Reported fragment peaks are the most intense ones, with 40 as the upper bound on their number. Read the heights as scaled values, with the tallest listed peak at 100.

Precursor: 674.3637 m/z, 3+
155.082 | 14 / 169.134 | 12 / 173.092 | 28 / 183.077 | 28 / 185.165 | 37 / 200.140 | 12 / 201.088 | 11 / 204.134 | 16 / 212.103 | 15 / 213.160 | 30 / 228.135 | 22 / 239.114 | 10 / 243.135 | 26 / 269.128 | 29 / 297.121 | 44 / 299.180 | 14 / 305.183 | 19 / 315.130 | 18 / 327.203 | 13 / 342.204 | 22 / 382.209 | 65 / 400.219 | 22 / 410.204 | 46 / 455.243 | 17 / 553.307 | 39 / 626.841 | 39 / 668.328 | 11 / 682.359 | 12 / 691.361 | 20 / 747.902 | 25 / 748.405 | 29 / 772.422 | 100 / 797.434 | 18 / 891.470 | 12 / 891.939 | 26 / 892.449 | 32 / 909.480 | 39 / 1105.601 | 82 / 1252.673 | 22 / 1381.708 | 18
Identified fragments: 772.422 y7 | 1105.601 y10 | 410.204 b5-18 | 297.121 b4-18 | 626.841 y11^2 | 909.480 y8 | 553.307 y10^2 | 185.165 int IV-28 | 892.449 y8-17 | 213.160 int IV | 748.405 y13^2 13C | 173.092 a2 | 183.077 b2-18 | 243.135 int IE | 747.902 y13^2 | 342.204 int VIE | 228.135 int GGI | 1252.673 y11 | 691.361 y12^2 | 305.183 y3 | 797.434 y14^2 | 315.130 b4 | 1381.708 y12 | 455.243 y8^2 | 204.134 y2 | 327.203 int GGIV | 891.470 y8-18 | 682.359 y12-18^2 | 201.088 b2
Top candidate: EAGGIVIEFPVHPIQETGK
Match confidence: 99%
Modified residues: none
Molecular formula: C92H145N23O28
Monoisotopic mass: 2020.0629 Da
Error: +3.1 ppm
Intensity explained: 79%
Bond coverage: 11 of 18
Order taken from the database: E1-A2, P10-V11, P13-E16, G18-K19

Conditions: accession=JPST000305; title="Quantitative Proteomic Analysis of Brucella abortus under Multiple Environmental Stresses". The sample material stems from Brucella abortus. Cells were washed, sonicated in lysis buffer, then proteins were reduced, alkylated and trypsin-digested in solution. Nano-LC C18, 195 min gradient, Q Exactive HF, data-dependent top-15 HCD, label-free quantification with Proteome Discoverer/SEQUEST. The sample: strain: 104-M; material: cells. Cleaved with trypsin.